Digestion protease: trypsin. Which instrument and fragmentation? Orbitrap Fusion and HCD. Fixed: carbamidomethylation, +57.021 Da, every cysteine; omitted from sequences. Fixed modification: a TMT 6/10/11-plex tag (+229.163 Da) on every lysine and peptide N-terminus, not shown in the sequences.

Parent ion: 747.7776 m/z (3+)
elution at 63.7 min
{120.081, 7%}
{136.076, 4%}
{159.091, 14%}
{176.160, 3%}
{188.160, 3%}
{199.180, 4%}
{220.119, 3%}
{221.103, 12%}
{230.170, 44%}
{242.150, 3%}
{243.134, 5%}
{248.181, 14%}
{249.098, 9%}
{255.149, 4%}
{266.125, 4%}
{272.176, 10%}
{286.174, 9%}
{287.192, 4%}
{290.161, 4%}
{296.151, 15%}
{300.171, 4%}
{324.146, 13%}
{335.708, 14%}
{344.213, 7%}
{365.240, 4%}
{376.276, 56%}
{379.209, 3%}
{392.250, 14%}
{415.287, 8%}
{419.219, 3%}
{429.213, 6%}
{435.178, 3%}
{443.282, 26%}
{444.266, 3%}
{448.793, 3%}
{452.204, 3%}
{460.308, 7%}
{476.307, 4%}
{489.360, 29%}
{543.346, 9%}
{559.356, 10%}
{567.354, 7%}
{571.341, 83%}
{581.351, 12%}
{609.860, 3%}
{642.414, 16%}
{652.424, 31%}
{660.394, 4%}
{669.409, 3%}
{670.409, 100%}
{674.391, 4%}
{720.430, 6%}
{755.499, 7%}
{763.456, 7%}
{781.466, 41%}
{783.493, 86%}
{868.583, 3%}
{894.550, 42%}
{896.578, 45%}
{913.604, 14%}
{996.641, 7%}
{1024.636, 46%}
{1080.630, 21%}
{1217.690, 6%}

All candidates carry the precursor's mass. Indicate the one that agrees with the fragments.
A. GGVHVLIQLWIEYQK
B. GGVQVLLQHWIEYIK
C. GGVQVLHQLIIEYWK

GGVQVLLQHWIEYIK, option B.

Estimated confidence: very strong
Fragment matches: 136.076 (Y immonium), 159.091 (W immonium), 230.170 (intact tag), 242.150 (int(LQ)), 243.134 (int(IE)), 266.125 (int(QH)), 272.176 (int(WI-CO)), 287.192 (b1), 296.151 (int(HW-CO)), 300.171 (int(WI)), 324.146 (int(HW)), 344.213 (b2), 376.276 (y1), 379.209 (int(LQH)), 415.287 (a3), 429.213 (int(WIE)), 443.282 (b3), 452.204 (int(QHW)), 489.360 (y2), 543.346 (a4), 571.341 (b4), 581.351 (b9^2), 642.414 (a5), 652.424 (y3), 670.409 (b5), 674.391 (b10^2), 755.499 (a6), 763.456 (y4-H2O), 781.466 (y4), 783.493 (b6), 868.583 (a7), 894.550 (y5), 896.578 (b7), 996.641 (a8), 1024.636 (b8), 1080.630 (y6), 1217.690 (y7)